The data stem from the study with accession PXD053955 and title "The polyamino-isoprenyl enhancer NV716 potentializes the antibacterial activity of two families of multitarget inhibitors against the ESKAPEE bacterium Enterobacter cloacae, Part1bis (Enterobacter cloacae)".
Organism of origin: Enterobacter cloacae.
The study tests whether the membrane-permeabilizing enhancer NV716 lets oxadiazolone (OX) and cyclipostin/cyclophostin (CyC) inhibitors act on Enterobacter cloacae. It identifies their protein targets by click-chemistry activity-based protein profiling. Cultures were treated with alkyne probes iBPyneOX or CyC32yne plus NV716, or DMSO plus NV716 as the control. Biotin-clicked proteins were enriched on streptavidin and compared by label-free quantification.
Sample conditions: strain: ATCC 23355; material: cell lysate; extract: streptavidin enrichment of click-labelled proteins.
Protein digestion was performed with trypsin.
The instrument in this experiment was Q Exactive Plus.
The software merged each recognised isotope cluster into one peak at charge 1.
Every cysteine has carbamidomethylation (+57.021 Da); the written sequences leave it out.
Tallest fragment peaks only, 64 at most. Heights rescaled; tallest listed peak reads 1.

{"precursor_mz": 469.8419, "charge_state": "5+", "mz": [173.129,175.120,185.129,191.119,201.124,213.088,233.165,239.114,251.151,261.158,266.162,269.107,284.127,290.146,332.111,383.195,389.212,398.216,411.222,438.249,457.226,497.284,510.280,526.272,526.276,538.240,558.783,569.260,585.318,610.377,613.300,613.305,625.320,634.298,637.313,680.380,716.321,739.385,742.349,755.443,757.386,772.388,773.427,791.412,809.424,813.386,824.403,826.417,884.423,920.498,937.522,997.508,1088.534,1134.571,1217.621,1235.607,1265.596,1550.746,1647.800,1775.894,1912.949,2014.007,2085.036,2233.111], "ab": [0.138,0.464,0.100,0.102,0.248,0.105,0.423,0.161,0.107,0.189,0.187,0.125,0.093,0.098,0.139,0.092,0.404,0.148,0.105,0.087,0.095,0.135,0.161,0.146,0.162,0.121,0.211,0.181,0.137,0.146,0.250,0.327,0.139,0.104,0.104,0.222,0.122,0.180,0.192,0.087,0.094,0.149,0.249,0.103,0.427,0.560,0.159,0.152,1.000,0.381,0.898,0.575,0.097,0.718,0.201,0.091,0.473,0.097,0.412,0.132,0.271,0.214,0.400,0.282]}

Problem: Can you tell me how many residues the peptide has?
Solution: The peptide is 21 residues long.

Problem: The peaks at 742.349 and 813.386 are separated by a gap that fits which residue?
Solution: The spacing comes out at 71.037. That corresponds to alanine (A), residue mass 71.037.

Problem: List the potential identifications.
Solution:
1) IFATHKPDAVMHLAAESHVDR (confidence 99%)

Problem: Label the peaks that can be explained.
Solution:
- y1, 175.120
- y2, 290.146
- y3, 389.212
- y4, 526.272
- y5, 613.305
- y6, 742.349
- y7, 813.386
- y8, 884.423
- y9, 997.508
- y10, 1134.571
- y11, 1265.596
- y14, 1550.746
- y15, 1647.800
- y15(2+), 824.403
- y16, 1775.894
- y17, 1912.949
- y18, 2014.007
- y19, 2085.036
- b2, 261.158
- y10-H2O(2+), 558.783
- b6-H2O, 680.380
- a2, 233.165
- internal LA, 185.129
- internal PD, 213.088
- internal TH, 239.114
- internal HL, 251.151
- internal HK, 266.162
- internal MH, 269.107
- internal PDA, 284.127
- internal PDAV, 383.195
- internal ATHK, 438.249

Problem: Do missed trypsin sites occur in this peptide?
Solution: None present.

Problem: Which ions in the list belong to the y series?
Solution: y1, y2, y3, y4, y5, y6, y7, y8, y9, y10, y11, y14, y15, y16, y17, y18 and y19.

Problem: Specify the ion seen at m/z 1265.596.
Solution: At m/z 1265.596: y11, corresponding to the last 11 residues (MHLAAESHVDR), charge 1+.